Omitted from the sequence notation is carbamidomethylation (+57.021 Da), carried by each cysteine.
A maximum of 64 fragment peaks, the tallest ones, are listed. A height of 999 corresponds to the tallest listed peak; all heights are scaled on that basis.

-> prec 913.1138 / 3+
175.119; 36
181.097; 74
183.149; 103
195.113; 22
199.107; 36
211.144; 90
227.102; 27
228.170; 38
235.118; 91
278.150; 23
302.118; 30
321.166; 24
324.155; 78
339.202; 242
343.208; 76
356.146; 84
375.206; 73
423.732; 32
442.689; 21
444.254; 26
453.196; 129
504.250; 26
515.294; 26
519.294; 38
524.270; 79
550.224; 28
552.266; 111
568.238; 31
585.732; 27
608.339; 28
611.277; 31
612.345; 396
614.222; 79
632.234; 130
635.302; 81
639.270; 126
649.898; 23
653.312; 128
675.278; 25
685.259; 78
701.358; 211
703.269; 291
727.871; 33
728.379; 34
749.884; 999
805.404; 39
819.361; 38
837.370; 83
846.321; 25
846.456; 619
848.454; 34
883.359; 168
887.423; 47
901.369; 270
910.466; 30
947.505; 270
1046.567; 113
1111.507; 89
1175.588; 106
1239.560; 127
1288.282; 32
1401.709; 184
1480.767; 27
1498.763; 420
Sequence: PGM(+15.99)GSGEAPTPLQPPEEVTPHPATPAR (confidence 80%) or P(+15.99)GMGSGEAPTPLQPPEEVTPHPATPAR (confidence 20%)
From protein: Kinesin-like protein KIF1C (KIF1C, O43896)
Residues: 992-1018
Organism: Homo sapiens
Interpreted peaks, taking the likeliest candidate: y1 175.119 | internal PT-H2O 181.097 | internal PL-CO 183.149 | internal PP 195.113 | internal PT 199.107 | internal PL 211.144 | internal PE 227.102 | internal PH 235.118 | b3 302.118 | internal PPE 324.155 | internal PLQ 339.202 | y3 343.208 | internal PEE 356.146 | y7 2+ 375.206 | y8 2+ 423.732 | y4 444.254 | internal PPEE 453.196 | y5 515.294 | internal PPEEV 552.266 | b7-CH4SO 568.238 | y6 612.345 | b7-H2O 614.222 | b7 632.234 | b8-CH4SO 639.270 | internal PPEEVT 653.312 | a8 675.278 | b8-H2O 685.259 | y13 2+ 701.358 | b8 703.269 | y14 2+ 749.884 | y15-NH3 2+ 805.404 | b10-CH4SO 837.370 | y8 846.456 | b10-H2O 883.359 | b10 901.369 | y17-NH3 2+ 910.466 | y9 947.505 | y10 1046.567 | b12 1111.507 | b13 1239.560 | y13 1401.709 | y14 1498.763

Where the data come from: Sample: Homo sapiens. Sample conditions: material: purified recombinant KIF1C-GFP with PTPN21 FERM domain; treatment: PTPN21 FERM domain; salt: 150 mM NaCl. Digestion: trypsin. The mass spectrometer was Orbitrap Fusion.